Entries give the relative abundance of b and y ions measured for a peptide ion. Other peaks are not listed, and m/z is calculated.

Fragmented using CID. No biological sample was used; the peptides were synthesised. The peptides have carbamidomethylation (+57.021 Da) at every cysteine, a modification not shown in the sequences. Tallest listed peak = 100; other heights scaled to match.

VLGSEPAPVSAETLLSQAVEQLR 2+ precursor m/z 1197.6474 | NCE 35
416.262	9	y3
486.256	5	b5
545.304	33	y4
583.309	1	b6
644.373	19	y5
654.346	19	b7
715.410	35	y6
751.398	3	b8
822.452	2	y15^2
843.468	25	y7
850.467	14	b9
870.978	15	y16^2
930.500	99	y8
937.499	5	b10
955.023	100	y18^2
1008.536	9	b11
1019.544	11	y19^2
1043.584	79	y9
1063.060	6	y20^2
1091.571	58	y21^2
1137.579	8	b12
1148.113	9	y22^2
1156.668	25	y10
1238.626	4	b13
1257.716	33	y11
1351.710	13	b14
1386.759	35	y12
1457.796	24	y13
1464.794	14	b15
1544.828	68	y14
1551.826	3	b16
1643.896	3	y15
1679.885	6	b17
1740.949	92	y16
1750.922	5	b18
1811.986	6	y17
1849.991	9	b19
1909.039	45	y18
1979.033	4	b20

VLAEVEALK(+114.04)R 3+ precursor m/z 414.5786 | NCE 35
175.119	2	y1
213.160	12	b2
265.674	3	y3^2
284.197	1	b3
301.193	7	y4^2
365.714	2	y5^2
417.257	2	y2
479.769	3	y7^2
512.308	2	b5
515.288	100	y8^2
530.341	7	y3
571.830	11	y9^2
601.378	8	y4
641.350	3	b6
712.388	4	b7
730.421	3	y5
829.489	1	y6

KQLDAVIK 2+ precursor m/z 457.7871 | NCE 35
147.113	9	y1
243.140	2	b4^2
257.161	3	b2
260.197	9	y2
359.265	4	y3
370.245	7	b3
384.734	10	b7^2
393.740	3	y7^2
430.302	32	y4
485.272	17	b4
545.329	9	y5
556.309	2	b5
655.377	17	b6
658.413	44	y6
768.461	34	b7
786.472	100	y7

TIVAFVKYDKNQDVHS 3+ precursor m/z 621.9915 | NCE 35
215.139	6	b2
243.109	2	y2
314.207	3	b3
342.177	6	y3
414.204	1	y7^2
457.204	1	y4
553.249	3	y9^2
583.334	1	b10^2
585.263	2	y5
666.831	6	y11^2
699.306	2	y6
740.365	14	y12^2
759.476	1	b7
761.899	27	b13^2
775.884	29	y13^2
811.433	2	b14^2
825.418	100	y14^2
827.401	4	y7
1037.567	1	b9
1105.491	1	y9